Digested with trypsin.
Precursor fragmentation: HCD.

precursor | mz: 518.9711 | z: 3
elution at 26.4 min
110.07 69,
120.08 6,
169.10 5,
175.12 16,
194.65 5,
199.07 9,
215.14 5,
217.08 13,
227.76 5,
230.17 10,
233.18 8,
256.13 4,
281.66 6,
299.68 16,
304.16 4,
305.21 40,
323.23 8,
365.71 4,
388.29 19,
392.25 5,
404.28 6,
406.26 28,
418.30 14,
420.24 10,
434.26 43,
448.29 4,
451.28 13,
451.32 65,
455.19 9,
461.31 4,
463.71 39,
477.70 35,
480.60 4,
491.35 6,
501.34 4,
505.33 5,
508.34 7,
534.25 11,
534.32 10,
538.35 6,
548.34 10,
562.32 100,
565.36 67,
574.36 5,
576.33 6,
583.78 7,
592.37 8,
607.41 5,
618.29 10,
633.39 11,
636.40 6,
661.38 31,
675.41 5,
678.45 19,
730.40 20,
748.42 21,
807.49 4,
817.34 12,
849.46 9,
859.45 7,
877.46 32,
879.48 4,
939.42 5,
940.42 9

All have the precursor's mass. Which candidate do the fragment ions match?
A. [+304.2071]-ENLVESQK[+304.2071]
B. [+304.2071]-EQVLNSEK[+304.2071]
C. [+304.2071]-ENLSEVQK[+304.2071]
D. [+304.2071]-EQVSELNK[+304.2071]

Selected: D, [+304.2071]-EQVSELNK[+304.2071]. Matches among the b and y ions: 3 for A, 4 for B, 7 for C and 9 for D.

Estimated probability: 0.99
Fragment matches: y1 +K[+304.2071] (451.32); y2 +N (565.36); y3 +L (678.45); y4 +E (807.49); b1 +[+304.2071]-E (434.26); b2 +Q (562.32); b3 +V (661.38); b4 +S (748.42); b5 +E (877.46); y2-NH3 (548.34); b4-H2O (730.40); b5-H2O (859.45); a1 (406.26); a2 (534.32); a3 (633.39); a5 (849.46); internal SE-H2O (199.07); internal SE (217.08); tag ion (305.21)